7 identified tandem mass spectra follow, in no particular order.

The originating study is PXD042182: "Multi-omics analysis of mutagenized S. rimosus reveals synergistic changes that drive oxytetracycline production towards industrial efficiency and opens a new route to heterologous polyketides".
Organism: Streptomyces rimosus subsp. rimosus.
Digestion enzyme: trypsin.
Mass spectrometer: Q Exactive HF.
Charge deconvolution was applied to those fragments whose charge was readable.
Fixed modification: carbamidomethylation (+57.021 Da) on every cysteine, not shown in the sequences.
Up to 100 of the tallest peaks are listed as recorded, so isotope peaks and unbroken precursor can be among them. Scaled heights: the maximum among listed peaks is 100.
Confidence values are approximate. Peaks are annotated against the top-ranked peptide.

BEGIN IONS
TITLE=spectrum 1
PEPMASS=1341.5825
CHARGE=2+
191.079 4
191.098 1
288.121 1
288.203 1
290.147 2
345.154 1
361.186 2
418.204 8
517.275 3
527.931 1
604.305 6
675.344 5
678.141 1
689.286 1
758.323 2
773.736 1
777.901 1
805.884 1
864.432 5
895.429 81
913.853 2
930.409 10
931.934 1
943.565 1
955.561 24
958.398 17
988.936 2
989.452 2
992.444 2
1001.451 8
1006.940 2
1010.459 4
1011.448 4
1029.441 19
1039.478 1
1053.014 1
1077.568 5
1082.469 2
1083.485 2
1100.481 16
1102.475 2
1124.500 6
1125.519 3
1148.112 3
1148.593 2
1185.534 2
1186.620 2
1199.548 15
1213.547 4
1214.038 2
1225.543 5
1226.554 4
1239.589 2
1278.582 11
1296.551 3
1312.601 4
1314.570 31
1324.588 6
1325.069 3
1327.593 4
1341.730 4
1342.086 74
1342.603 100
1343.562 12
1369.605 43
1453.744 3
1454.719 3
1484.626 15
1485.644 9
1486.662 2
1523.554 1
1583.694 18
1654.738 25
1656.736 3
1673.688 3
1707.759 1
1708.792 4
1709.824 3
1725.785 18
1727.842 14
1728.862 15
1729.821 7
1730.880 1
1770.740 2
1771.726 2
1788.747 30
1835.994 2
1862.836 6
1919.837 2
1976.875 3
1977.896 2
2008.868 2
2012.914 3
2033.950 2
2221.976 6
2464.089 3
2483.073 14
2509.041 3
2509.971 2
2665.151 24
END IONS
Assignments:
290.15  y2+ +DR
361.19  y3+ +A
418.20  y4+ +G
517.28  y5+ +V
604.31  y6+ +S
675.34  y7+ +A
895.43  y9+ +GY
958.40  b11+
1029.44  b12+ +A
1100.48  b13+ +A
1199.55  b14+ +V
1314.57  b15+ +D
992.44  y10-NH3+
1707.76  y19-NH3+
1102.48  y25-NH3++
2464.09  y28-H2O+
689.29  b8-H2O+
1296.55  b15-H2O+
1770.74  b21-NH3+
930.41  a11+
1001.45  a12+
Putative peptide: AEGGFGSTGGHAAVDGSTGGNGYASVGADR (strong)

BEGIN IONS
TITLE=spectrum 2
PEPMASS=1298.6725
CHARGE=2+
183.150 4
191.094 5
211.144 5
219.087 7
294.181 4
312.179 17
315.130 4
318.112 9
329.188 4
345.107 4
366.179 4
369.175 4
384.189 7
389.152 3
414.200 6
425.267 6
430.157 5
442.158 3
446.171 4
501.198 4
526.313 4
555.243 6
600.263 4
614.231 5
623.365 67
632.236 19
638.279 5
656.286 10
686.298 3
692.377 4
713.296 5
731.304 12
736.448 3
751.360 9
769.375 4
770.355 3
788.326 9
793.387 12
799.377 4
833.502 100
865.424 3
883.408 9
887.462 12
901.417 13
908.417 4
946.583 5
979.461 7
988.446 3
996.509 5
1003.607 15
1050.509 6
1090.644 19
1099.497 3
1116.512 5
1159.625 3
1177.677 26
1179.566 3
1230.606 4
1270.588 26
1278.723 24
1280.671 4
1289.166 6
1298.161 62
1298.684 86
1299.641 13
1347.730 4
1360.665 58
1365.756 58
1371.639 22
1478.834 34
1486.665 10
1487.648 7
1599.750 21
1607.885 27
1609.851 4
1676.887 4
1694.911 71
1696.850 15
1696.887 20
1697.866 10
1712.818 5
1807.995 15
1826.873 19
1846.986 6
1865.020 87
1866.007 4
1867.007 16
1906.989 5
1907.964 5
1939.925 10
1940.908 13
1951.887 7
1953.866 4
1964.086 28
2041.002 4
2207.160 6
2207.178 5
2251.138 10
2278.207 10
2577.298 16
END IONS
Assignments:
312.18  y2+ +HR
425.27  y3+ +I
526.31  y4+ +T
623.37  y5+ +P
736.45  y6+ +L
833.50  y7+ +P
946.58  y8+ +L
1003.61  y9+ +G
1090.64  y10+ +S
1177.68  y11+ +S
1278.72  y12+ +T
1365.76  y13+ +S
1478.83  y14+ +L
1607.89  y15+ +E
1694.91  y16+ +S
1808.00  y17+ +L
1865.02  y18+ +G
1964.09  y19+ +V
2207.16  y22+ +GGE
2278.21  y23+ +A
318.11  b3+ +MAD
389.15  b4+ +A
446.17  b5+ +G
632.24  b7+ +GE
731.30  b8+ +V
788.33  b9+ +G
901.42  b10+ +L
988.45  b11+ +S
1347.73  y13-H2O+
1676.89  y16-H2O+
1846.99  y18-H2O+
614.23  b7-H2O+
713.30  b8-H2O+
883.41  b10-H2O+
1289.17  precursor-H2O++
1298.16  precursor++
183.15  LP-CO internal
211.14  LP internal
315.13  ADAG internal
Putative peptide: MADAGGEVGLSELSTSSGLPLPTIHR isolated at M+1 (strong)

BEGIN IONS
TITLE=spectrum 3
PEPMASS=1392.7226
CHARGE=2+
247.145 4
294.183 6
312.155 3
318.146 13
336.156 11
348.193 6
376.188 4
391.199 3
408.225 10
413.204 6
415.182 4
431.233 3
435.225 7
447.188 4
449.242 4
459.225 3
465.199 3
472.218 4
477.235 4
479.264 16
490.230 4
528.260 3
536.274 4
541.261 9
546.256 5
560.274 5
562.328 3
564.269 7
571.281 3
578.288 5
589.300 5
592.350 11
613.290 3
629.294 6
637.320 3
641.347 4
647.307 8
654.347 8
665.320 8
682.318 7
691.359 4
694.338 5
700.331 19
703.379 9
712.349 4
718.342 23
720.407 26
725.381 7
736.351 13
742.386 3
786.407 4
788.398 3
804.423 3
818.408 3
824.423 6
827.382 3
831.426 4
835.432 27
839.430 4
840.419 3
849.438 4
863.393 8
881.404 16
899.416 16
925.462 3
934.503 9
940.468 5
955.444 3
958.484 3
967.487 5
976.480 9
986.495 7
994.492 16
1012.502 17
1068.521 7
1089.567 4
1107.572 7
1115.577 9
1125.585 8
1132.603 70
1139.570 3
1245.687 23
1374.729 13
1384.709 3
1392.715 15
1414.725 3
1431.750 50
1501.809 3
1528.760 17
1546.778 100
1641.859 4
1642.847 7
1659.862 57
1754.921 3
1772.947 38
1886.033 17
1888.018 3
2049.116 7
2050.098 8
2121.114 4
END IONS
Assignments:
294.18  y2+ +FK
408.23  y3+ +N
479.26  y4+ +A
592.35  y5+ +L
720.41  y6+ +Q
835.43  y7+ +D
934.50  y8+ +V
1132.60  y10+ +PT
1245.69  y11+ +L
1374.73  y12+ +E
1431.75  y13+ +G
1546.78  y14+ +N[+0.9840]
1659.86  y15+ +I
1772.95  y16+ +L
1886.03  y17+ +L
336.16  b3+ +STF
435.23  b4+ +V
564.27  b5+ +E
665.32  b6+ +T
736.35  b7+ +A
899.42  b8+ +Y
1012.50  b9+ +L
1125.59  b10+ +L
391.20  y3-NH3+
703.38  y6-NH3+
818.41  y7-NH3+
1115.58  y10-NH3+
1414.73  y13-NH3+
1528.76  y14-H2O+
1641.86  y15-H2O+
1642.85  y15-NH3+
318.15  b3-H2O+
546.26  b5-H2O+
647.31  b6-H2O+
718.34  b7-H2O+
881.40  b8-H2O+
994.49  b9-H2O+
1107.57  b10-H2O+
536.27  a5+
637.32  a6+
247.15  FV internal
348.19  TFV internal
376.19  FVE internal
413.20  PTVD internal
415.18  IN[+0.9840]GE internal
449.24  TAYL internal
465.20  ETAY internal
477.24  TFVE internal
541.26  PTVDQ internal
654.35  PTVDQL internal
Putative peptide: STFVETAYLLIN[+0.9840]GELPTVDQLANFK (very strong)

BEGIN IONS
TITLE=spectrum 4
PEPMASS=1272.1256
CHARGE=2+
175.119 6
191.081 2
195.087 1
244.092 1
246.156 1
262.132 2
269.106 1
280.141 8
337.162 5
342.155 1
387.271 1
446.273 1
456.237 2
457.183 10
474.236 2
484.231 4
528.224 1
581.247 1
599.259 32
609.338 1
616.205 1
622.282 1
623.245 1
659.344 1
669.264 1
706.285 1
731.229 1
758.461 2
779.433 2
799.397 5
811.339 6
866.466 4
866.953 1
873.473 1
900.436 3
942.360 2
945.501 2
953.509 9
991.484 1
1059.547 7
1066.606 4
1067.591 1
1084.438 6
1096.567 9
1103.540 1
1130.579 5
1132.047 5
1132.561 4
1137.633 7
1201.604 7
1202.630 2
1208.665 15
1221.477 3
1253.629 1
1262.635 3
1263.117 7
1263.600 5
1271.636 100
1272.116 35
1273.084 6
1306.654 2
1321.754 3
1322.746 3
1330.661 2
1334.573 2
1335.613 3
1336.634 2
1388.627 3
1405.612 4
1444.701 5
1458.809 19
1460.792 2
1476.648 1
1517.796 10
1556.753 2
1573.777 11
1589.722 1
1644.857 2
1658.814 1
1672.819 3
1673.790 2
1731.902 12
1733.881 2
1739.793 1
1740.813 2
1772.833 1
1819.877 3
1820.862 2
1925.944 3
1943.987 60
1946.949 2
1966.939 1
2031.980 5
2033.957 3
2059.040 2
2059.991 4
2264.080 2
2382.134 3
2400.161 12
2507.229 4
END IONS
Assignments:
175.12  y1+ +R
246.16  y2+ +A
446.27  y4+ +SL
609.34  y5+ +Y
779.43  y7+ +GL
866.47  y8+ +S
953.51  y9+ +S
1066.61  y10+ +L
1137.63  y11+ +A
1208.67  y12+ +A
1321.75  y13+ +L
1458.81  y14+ +H
1644.86  y16+ +AD
1731.90  y17+ +S
1943.99  y19+ +PD
2059.04  y20+ +D
1103.54  y21++ +F
1132.05  y22++ +G
2400.16  y23+ +H
280.14  b3+ +AAH
337.16  b4+ +G
484.23  b5+ +F
599.26  b6+ +D
811.34  b8+ +PD
1084.44  b11+ +SAD
1221.48  b12+ +H
1334.57  b13+ +L
1405.61  b14+ +A
1476.65  b15+ +A
1589.72  b16+ +L
2382.13  y23-H2O+
262.13  b3-H2O+
581.25  b6-H2O+
456.24  a5+
1262.64  precursor-H2O++
1263.12  precursor-NH3++
195.09  HG internal
342.16  HGF internal
457.18  HGFD internal
623.25  PDSADH internal
Putative peptide: AAHGFDPDSADHLAALSSGLYSLAR isolated at M+1 (very strong)

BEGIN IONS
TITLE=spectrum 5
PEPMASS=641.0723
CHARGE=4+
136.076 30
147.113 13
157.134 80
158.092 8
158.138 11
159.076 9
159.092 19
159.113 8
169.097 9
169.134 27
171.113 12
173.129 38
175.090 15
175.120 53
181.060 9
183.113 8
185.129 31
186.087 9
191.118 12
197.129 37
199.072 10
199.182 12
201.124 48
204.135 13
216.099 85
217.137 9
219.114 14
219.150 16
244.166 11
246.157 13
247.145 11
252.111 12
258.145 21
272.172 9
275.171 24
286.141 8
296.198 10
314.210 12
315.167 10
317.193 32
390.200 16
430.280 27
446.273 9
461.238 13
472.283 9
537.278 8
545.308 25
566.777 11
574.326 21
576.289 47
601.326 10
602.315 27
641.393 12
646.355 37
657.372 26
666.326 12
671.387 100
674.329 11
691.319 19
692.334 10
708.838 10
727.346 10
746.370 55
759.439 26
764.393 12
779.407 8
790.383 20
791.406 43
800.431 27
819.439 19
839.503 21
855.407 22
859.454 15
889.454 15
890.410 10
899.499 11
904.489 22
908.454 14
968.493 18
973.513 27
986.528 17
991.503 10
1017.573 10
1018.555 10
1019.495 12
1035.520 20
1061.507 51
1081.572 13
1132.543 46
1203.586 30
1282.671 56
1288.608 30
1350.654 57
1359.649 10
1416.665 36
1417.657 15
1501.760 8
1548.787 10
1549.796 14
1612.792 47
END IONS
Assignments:
147.11  y1+ +K
204.14  y2+ +G
275.17  y3+ +A
390.20  y4+ +D
461.24  y5+ +A
574.33  y6+ +L
746.37  y8+ +GD
859.45  y9+ +L
601.33  y13++
1081.57  y21++
252.11  b3+ +GGH
1288.61  b11+
1359.65  b12+ +A
1416.67  b13+ +G
708.84  b13++
258.15  y3-NH3+
1019.50  b9-NH3+
1612.79  b15-H2O+
159.09  immonium W
1417.66  b13+ isotope
Putative peptide: GGHM[+15.9949]VWVRPDHAGLTALGDLADAGK isolated at M+1 (very strong)

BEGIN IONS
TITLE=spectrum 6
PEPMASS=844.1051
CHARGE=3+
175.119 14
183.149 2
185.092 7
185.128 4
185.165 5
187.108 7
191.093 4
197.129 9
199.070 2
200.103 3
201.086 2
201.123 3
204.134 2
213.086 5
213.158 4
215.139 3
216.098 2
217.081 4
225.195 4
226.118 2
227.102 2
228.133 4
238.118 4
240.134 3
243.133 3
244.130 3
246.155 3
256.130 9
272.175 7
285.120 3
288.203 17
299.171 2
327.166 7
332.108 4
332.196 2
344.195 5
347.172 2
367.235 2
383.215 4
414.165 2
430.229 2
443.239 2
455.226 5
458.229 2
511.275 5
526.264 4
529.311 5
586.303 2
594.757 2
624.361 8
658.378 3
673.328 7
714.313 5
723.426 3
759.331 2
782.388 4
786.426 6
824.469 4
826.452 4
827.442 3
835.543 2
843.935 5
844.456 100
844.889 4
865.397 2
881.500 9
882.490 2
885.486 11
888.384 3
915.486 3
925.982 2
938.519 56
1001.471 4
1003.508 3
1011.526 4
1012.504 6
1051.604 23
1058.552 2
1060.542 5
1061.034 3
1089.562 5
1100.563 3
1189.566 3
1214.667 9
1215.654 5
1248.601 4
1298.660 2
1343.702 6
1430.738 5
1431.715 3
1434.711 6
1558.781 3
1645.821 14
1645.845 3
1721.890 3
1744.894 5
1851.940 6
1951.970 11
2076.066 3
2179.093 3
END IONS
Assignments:
175.12  y1+ +R
246.16  y2+ +A
383.22  y3+ +H
511.28  y4+ +Q
624.36  y5+ +L
723.43  y6+ +V
824.47  y7+ +T
881.50  y8+ +G
938.52  y9+ +G
1051.60  y10+ +L
1214.67  y11+ +Y
1343.70  y12+ +E
1430.74  y13+ +S
1558.78  y15+ +GA
1645.82  y16+ +S
1744.89  y17+ +V
2076.07  y20+ +AFL
185.09  b2+ +SP
256.13  b3+ +A
327.17  b4+ +A
455.23  b5+ +Q
526.26  b6+ +A
673.33  b7+ +F
786.43  b8+ +L
885.49  b9+ +V
1100.56  b12+ +SGA
238.12  b3-H2O+
1011.53  b11-H2O+
1012.50  b11-NH3+
1298.66  b14-H2O+
228.13  a3+
299.17  a4+
185.17  LV-CO internal
187.11  VS internal
199.07  SE-H2O internal
200.10  AQ internal
201.12  TV internal
213.16  LV internal
216.10  SGA internal
217.08  SE internal
226.12  VSG-H2O internal
240.13  PAA internal
244.13  VSG internal
332.20  AFL internal
347.17  QAF internal
586.30  PAAQAF internal
Putative peptide: SPAAQAFLVSGASEYLGGTVLQHAR (very strong)

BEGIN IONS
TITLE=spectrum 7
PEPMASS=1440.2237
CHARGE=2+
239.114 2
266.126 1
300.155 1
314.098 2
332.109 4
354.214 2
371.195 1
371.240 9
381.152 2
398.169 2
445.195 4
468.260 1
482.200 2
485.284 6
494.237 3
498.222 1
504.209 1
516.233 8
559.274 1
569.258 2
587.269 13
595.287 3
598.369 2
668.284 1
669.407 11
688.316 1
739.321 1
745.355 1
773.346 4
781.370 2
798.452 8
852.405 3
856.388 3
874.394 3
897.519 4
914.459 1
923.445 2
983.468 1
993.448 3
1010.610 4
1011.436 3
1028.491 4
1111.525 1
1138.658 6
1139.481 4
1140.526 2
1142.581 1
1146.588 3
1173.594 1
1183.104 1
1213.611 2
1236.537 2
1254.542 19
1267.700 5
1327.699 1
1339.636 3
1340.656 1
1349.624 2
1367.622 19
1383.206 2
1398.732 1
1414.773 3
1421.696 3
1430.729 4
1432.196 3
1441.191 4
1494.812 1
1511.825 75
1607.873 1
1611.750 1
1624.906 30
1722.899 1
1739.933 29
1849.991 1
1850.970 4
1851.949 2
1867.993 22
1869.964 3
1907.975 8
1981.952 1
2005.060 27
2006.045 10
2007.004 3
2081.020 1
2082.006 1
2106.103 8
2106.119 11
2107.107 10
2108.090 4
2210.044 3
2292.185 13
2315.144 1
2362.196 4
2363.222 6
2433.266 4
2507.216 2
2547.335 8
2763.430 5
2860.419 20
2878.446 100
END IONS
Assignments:
371.24  y3+ +PVR
485.28  y4+ +N
598.37  y5+ +L
669.41  y6+ +A
798.45  y7+ +E
897.52  y8+ +V
1010.61  y9+ +L
1138.66  y10+ +Q
1267.70  y11+ +E
1414.77  y12+ +F
1511.83  y13+ +P
1624.91  y14+ +L
1739.93  y15+ +D
1867.99  y16+ +Q
2005.06  y17+ +H
2106.10  y18+ +T
2292.19  y19+ +W
1146.59  y19++
2547.34  y22+ +LAA
2763.43  y24+ +TD
332.11  b3+ +DTD
445.20  b4+ +L
516.23  b5+ +A
587.27  b6+ +A
773.35  b7+ +W
874.39  b8+ +T
1254.54  b11+ +HQD
1367.62  b12+ +L
1611.75  b14+ +PF
1981.95  b17+ +EQL
2081.02  b18+ +V
2210.04  b19+ +E
354.21  y3-NH3+
468.26  y4-NH3+
1494.81  y13-NH3+
1607.87  y14-NH3+
1722.90  y15-NH3+
1849.99  y16-H2O+
1850.97  y16-NH3+
1173.59  y20-NH3++
314.10  b3-H2O+
498.22  b5-H2O+
569.26  b6-H2O+
856.39  b8-H2O+
993.45  b9-H2O+
1236.54  b11-H2O+
1349.62  b12-H2O+
559.27  a6+
745.36  a7+
1339.64  a12+
1430.73  precursor-H2O++
2878.45  precursor+
239.11  TH internal
266.13  HQ internal
300.16  DLA internal
371.20  EQL internal
381.15  HQD internal
482.20  THQD internal
494.24  HQDL internal
2082.01  b18+ isotope
2107.11  y18+ isotope
Putative peptide: DTDLAAWTHQDLPFEQLVEALNPVR isolated at M+1 (very strong)